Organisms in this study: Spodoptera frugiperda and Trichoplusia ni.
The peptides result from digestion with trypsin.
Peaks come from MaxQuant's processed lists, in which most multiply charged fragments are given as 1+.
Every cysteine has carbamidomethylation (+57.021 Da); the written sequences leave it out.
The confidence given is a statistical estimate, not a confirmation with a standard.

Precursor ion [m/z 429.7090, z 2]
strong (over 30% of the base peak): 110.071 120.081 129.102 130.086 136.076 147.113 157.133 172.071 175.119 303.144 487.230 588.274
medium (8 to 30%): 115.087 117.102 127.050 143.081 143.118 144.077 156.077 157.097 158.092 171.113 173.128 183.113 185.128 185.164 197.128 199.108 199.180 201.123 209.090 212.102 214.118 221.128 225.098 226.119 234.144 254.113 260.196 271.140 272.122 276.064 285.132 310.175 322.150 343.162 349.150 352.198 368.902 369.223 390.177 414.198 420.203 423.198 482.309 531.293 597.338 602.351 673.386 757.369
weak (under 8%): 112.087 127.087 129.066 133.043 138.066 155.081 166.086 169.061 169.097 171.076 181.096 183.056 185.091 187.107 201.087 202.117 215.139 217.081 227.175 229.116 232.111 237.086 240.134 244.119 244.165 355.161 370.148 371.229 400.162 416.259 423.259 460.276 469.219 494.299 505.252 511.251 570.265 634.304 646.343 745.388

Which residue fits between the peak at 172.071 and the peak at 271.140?
A difference of 99.069 is observed; it matches valine (V), residue mass 99.068.

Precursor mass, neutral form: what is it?
Applying (m/z − 1.00728) × 2 yields 857.403 Da.

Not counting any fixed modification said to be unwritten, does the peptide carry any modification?
No.

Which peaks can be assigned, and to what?
110.071: Imm-H
120.081: Imm-F
144.077: a2
166.086: y1
172.071: b2
244.119: y4++
254.113: b3-NH3
271.140: b3
285.132: y2-H2O
303.144: y2
322.150: internal PSH
355.161: b4-NH3
390.177: y3
423.198: internal TPSH
469.219: y4-H2O
487.230: y4
570.265: y5-H2O
588.274: y5

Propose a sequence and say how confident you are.
NGVTPSHF
Reliability: very strong, 99%

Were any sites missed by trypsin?
No missed sites.